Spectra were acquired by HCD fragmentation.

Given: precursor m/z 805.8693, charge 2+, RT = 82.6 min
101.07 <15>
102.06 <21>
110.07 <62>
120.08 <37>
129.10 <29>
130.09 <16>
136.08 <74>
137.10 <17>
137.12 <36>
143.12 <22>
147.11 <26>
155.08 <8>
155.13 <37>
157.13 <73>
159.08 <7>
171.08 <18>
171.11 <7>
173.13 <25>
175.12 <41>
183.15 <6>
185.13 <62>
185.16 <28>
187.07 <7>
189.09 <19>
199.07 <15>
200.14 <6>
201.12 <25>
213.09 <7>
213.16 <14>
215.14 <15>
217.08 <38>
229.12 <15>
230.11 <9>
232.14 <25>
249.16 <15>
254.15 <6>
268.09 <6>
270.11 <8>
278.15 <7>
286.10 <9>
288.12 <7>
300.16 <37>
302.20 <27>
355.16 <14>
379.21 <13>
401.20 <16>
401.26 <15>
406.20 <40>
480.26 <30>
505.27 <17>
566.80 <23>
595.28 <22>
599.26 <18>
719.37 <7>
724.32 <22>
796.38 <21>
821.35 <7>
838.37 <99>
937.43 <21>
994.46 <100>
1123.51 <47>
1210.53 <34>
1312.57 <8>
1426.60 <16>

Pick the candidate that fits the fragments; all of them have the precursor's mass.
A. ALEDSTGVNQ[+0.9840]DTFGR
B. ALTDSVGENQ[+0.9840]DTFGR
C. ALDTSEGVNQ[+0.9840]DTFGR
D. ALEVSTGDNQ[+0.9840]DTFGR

C
Matched fragment ions of the b and y series: 11 for A, 12 for B, 15 for C and 9 for D.

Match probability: 98%
Ions assigned:
Imm-E: 102.06
Imm-F: 120.08
a2: 157.13
int. EG-28: 159.08
int. TS-18: 171.08
y1: 175.12
b2: 185.13
int. EG: 187.07
int. TS: 189.09
int. DT-18: 199.07
int. LD-28: 201.12
int. DT: 217.08
int. LD: 229.12
y2: 232.14
b3: 300.16
y3: 379.21
b4: 401.20
y4: 480.26
y5: 595.28
b6-18: 599.26
y6: 724.32
y7-17: 821.35
y7: 838.37
y8: 937.43
y9: 994.46
y10: 1123.51
y11: 1210.53
y13: 1426.60